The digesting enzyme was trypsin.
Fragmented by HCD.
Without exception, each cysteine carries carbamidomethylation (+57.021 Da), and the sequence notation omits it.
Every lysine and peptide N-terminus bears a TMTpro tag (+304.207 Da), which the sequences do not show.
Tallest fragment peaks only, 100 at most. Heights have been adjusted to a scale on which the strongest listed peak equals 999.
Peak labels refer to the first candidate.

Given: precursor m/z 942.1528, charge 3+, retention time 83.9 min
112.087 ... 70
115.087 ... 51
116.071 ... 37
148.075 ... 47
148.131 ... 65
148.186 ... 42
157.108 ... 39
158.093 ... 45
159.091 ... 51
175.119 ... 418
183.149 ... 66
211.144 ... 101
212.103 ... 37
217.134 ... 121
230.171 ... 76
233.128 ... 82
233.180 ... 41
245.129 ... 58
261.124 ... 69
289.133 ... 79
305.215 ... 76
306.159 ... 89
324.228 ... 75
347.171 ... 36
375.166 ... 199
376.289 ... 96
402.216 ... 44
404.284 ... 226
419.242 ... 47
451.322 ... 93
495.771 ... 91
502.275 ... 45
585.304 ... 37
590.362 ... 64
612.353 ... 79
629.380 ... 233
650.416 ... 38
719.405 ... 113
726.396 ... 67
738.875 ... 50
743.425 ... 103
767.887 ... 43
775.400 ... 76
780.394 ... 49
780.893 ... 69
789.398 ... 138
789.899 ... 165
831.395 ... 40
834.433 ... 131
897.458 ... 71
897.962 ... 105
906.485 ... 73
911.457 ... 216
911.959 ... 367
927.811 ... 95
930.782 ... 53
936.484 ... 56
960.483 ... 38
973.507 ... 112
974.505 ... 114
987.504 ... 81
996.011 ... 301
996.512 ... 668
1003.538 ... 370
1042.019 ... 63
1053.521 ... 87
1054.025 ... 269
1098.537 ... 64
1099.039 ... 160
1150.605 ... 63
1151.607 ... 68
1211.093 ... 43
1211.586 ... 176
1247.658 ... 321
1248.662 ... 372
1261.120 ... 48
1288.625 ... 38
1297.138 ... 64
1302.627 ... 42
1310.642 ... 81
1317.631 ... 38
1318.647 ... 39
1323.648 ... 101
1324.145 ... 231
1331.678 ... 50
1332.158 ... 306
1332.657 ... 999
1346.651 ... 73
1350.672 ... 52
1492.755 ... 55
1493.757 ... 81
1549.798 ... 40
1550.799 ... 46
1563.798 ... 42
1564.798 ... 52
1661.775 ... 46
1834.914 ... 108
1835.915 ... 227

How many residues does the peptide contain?
It has 22 residues.

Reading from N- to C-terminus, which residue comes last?
That is arginine (R).

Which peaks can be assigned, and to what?
y1	175.119
y2	306.159
y3	419.242
y5	629.380
y6	743.425
y7	906.485
y8	1003.538
y8++	502.275
y9	1150.605
y10	1247.658
y13	1492.755
y14	1563.798
y17	1834.914
y18++	996.011
y19++	1053.521
y21++	1211.093
b1	404.284
b2	590.362
b3	719.405
b4	834.433
b5++	495.771
b11++	738.875
b12++	789.398
b14++	911.457
b17++	1098.537
y1-H2O	157.108
y1-NH3	158.093
y2-NH3	289.133
y3-NH3	402.216
y5-NH3	612.353
y6-NH3	726.396
y11-NH3	1331.678
y18-NH3++	987.504
b5-NH3	973.507
b12-H2O++	780.394
a1	376.289
prec-NH3+++	936.484
int PLI	324.228
int PYN	375.166
int PYNPL	585.304
imm. R-NH3	112.087
imm. W	159.091
intact tag	305.215
b12-H2O++ 13C	780.893
b12++ 13C	789.899
b14++ 13C	911.959
b5-NH3 13C	974.505
y18++ 13C	996.512
b17++ 13C	1099.039
y9 13C	1151.607
y10 13C	1248.662
y13 13C	1493.757
y14 13C	1564.798
y17 13C	1835.915

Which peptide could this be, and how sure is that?
  VWEDRPSSAGSTPFPYNPLIMR | firm

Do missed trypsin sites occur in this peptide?
No missed cleavages.

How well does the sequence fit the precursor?
The error is +1.0 ppm relative to the theoretical m/z of 942.1519.

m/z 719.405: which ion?
m/z 719.405: b3, the first 3 residues (VWE), charge 1+.